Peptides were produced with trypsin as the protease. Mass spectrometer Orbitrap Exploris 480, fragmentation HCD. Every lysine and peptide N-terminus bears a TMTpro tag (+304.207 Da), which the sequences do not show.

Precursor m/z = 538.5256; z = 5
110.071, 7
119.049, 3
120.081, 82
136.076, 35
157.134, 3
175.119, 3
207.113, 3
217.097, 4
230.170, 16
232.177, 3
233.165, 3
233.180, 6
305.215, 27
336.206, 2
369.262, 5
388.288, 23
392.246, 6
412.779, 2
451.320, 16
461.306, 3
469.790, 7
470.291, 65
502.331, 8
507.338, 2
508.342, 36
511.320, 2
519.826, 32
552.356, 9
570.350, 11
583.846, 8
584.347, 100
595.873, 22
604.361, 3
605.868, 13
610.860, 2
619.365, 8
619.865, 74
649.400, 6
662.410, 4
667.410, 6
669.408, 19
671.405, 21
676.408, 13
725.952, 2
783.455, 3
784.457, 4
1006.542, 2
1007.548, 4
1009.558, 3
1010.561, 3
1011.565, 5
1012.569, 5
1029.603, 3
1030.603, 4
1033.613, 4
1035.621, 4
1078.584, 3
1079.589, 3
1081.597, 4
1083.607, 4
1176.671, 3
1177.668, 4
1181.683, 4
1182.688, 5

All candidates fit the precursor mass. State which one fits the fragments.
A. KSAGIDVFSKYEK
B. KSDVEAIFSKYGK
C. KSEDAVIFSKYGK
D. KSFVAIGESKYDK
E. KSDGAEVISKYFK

The answer is B. Ion matches (b and y): 4 for A, 15 for B, 12 for C, 3 for D and 4 for E.

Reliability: firm, 99%
Assignments:
451.320: y1
508.342: y2
671.405: y3
336.206: y3²⁺
552.356: y4²⁺
595.873: y5²⁺
669.408: y6²⁺
725.952: y7²⁺
369.262: b1²⁺
412.779: b2²⁺
470.291: b3²⁺
519.826: b4²⁺
584.347: b5²⁺
619.865: b6²⁺
676.408: b7²⁺
610.860: b6-H2O²⁺
784.457: b9-H2O²⁺
649.400: FSK-H2O internal
667.410: FSK internal
120.081: imm F
136.076: imm Y
305.215: tag ion